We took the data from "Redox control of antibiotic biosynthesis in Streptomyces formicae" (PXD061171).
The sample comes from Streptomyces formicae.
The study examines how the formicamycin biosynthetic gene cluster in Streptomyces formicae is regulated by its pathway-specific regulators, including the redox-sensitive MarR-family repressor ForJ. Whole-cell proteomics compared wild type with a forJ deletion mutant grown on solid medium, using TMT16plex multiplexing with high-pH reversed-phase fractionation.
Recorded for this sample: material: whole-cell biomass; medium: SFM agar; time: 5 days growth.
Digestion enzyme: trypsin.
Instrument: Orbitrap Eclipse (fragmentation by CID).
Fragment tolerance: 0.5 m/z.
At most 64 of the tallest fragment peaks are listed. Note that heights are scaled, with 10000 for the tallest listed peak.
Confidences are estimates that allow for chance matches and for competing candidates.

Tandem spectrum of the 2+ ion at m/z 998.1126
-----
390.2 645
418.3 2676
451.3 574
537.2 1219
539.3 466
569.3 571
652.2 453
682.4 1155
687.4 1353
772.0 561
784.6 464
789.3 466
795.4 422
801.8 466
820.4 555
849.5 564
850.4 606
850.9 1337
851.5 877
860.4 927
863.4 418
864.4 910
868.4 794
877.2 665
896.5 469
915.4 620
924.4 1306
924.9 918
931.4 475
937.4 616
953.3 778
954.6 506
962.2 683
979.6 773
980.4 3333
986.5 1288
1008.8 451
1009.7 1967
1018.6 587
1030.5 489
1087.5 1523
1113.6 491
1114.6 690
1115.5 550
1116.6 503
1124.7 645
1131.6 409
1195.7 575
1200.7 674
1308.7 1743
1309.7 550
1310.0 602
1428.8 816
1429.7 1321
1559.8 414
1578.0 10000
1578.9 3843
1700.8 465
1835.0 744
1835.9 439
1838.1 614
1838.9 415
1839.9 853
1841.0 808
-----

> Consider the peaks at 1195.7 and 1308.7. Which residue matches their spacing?
The residue matching the gap of 113.0 is leucine or isoleucine (L/I), residue mass 113.1.

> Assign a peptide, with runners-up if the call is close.
[TMTpro]-LPGDLADITLPALLLR (confident, 99%)

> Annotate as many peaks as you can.
a1 390.2
b1 418.3
y6 682.4
b4 687.4
y8 896.5
b7 986.5
y9 1009.7
y10 1124.7
y11 1195.7
b9 1200.7
y12 1308.7
y12 isotope 1309.7
y15-H2O 1559.8
y15 1578.0
y15 isotope 1578.9

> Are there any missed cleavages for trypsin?
It has none.